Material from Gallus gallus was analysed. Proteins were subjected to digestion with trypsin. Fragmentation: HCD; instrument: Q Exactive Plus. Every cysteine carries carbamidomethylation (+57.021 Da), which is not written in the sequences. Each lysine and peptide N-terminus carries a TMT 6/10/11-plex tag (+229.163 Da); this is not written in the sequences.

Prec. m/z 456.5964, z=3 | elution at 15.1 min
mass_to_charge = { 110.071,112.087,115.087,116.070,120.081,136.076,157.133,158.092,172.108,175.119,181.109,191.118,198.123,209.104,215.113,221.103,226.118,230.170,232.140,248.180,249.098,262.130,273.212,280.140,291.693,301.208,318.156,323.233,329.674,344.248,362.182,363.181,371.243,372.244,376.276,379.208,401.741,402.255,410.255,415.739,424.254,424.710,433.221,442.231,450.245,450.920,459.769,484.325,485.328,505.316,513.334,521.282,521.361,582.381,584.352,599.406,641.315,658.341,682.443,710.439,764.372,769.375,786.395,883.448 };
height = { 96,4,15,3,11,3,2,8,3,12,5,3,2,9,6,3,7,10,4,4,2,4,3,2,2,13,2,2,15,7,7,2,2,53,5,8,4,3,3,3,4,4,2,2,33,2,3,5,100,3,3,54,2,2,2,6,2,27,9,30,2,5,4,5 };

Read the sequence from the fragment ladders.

Precursor m/z 456.5964 at 3+ works out to 1366.767 Da neutral mass.

y-ion ladder, read starting at the C-terminus, from H2O plus a proton (19.018):
y1 175.119: +156.101 = R
y2 232.140: +57.021 = G
y3 379.208: +147.068 = F
y4 450.245: +71.037 = A
y5 521.282: +71.037 = A
y6 658.341: +137.059 = H
y7 786.395: +128.054 = Q
y8 883.448: +97.053 = P
From the final y ion to the full peptide (MH+): 484.33 = maybe R + V, after taking off the terminal +229.16; order not shown

b-ion series, N-terminus onward, starting at 1.007 (a proton):
b1 301.208: +300.201 = A with the terminal +229.16
b2 372.244: +71.036 = A
b3 485.328: +113.084 = L/I
b4 582.381: +97.053 = P
b5 710.439: +128.058 = Q

The matched peptide reads AALPQHAAFGR and has a calculated mass of 1366.767 Da. The ladders do not distinguish L from I.

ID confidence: 0.99
Identified fragments: immonium H = 110.071; immonium R-NH3 = 112.087; immonium F = 120.081; y(1)-NH3 = 158.092; y(1) = 175.119; int. HA-CO = 181.109; int. PQ-CO = 198.123; int. HA = 209.104; y(2)-NH3 = 215.113; int. PQ = 226.118; whole tag = 230.170; y(2) = 232.140; a(1) = 273.212; int. HAA = 280.140; b(1) = 301.208; y(6)++ = 329.674; a(2) = 344.248; y(3)-NH3 = 362.182; b(2) = 372.244; y(3) = 379.208; b(6)-NH3++ = 415.739; b(6)++ = 424.254; y(4)-NH3 = 433.221; y(8)++ = 442.231; y(4) = 450.245; precursor-NH3+++ = 450.920; b(7)++ = 459.769; b(3) = 485.328; y(5) = 521.282; b(4) = 582.381; y(6)-NH3 = 641.315; y(6) = 658.341; a(5) = 682.443; b(5) = 710.439; y(7)-NH3 = 769.375; y(7) = 786.395; y(8) = 883.448